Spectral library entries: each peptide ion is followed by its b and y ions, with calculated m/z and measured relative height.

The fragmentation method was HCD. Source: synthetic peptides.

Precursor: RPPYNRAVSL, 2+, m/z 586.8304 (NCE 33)
> 1016.552 <100%> = y_9
> 508.780 <51%> = y_9^2+
> 521.283 <37%> = b_9^2+
> 919.500 <37%> = y_8
> 219.134 <34%> = y_2
> 392.714 <26%> = b_6^2+
> 477.767 <13%> = b_8^2+
> 460.253 <10%> = y_8^2+
> 428.233 <9%> = b_7^2+
> 628.320 <9%> = b_5
> 132.102 <8%> = y_1
> 514.277 <7%> = b_4
> 822.447 <7%> = y_7
> 254.161 <6%> = b_2
> 659.383 <4%> = y_6
> 314.664 <2%> = b_5^2+
> 545.341 <2%> = y_5
> 318.202 <1%> = y_3

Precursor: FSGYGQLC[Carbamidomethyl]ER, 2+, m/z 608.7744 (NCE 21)
> 762.356 <100%> = y_6
> 982.441 <76%> = y_8
> 491.724 <72%> = y_8^2+
> 235.108 <60%> = b_2
> 535.240 <43%> = y_9^2+
> 577.276 <38%> = y_4
> 464.192 <36%> = y_3
> 705.335 <21%> = y_5
> 925.420 <20%> = y_7
> 455.193 <18%> = b_4
> 1069.473 <18%> = y_9
> 292.129 <15%> = b_3
> 175.119 <14%> = y_1
> 463.213 <10%> = y_7^2+
> 753.357 <10%> = b_7
> 304.162 <9%> = y_2
> 640.273 <9%> = b_6
> 512.214 <5%> = b_5
> 381.682 <3%> = y_6^2+
> 913.387 <3%> = b_8

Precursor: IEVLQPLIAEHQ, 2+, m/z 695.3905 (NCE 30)
> 807.436 <100%> = y_7
> 243.134 <88%> = b_2
> 342.202 <61%> = b_3
> 284.135 <21%> = y_2
> 484.215 <20%> = y_4
> 1048.579 <16%> = y_9
> 455.286 <11%> = b_4
> 1147.647 <10%> = y_10
> 935.495 <8%> = y_8
> 413.178 <7%> = y_3
> 597.299 <6%> = y_5
> 583.345 <5%> = b_5
> 404.222 <4%> = y_7^2+
> 710.383 <4%> = y_6
> 147.076 <2%> = y_1
> 468.251 <2%> = y_8^2+
> 1276.690 <2%> = y_11

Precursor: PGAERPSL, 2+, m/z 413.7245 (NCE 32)
> 729.389 <100%> = y_7
> 672.367 <19%> = y_6
> 155.081 <9%> = b_2
> 316.187 <7%> = y_3
> 601.330 <5%> = y_5
> 472.288 <4%> = y_4
> 226.119 <3%> = b_3
> 511.262 <2%> = b_5
> 132.102 <1%> = y_1
> 348.177 <1%> = b_7^2+

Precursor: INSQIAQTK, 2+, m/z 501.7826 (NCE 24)
> 775.431 <100%> = y_7
> 889.474 <44%> = y_8
> 228.134 <43%> = b_2
> 447.256 <33%> = y_4
> 560.340 <28%> = y_5
> 688.399 <14%> = y_6
> 248.160 <11%> = y_2
> 315.166 <10%> = b_3
> 445.241 <10%> = y_8^2+
> 376.219 <8%> = y_3
> 443.225 <7%> = b_4
> 556.309 <6%> = b_5
> 388.219 <5%> = y_7^2+
> 147.113 <4%> = y_1
> 627.346 <3%> = b_6
> 755.405 <3%> = b_7
> 856.452 <2%> = b_8

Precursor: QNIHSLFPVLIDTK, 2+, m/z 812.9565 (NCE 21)
> 248.160 <100%> = y_2
> 785.477 <67%> = y_7
> 932.545 <67%> = y_8
> 1132.661 <67%> = y_10
> 1269.720 <67%> = y_11
> 356.193 <33%> = b_3
> 363.187 <33%> = y_3
> 493.252 <33%> = b_4
> 840.436 <33%> = b_7
> 1377.753 <33%> = b_12

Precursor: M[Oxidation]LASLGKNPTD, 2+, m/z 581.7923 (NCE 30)
> 261.127 <100%> = b_2
> 831.439 <77%> = b_8
> 332.164 <63%> = b_3
> 631.305 <50%> = y_6
> 902.458 <37%> = y_9
> 744.389 <22%> = y_7
> 446.188 <16%> = y_4
> 419.196 <13%> = b_4
> 515.273 <8%> = b_10^2+
> 235.092 <6%> = y_2
> 464.750 <6%> = b_9^2+
> 532.280 <6%> = b_5
> 574.283 <6%> = y_5
> 717.396 <6%> = b_7
> 134.045 <5%> = y_1
> 416.223 <5%> = b_8^2+
> 1015.542 <4%> = y_10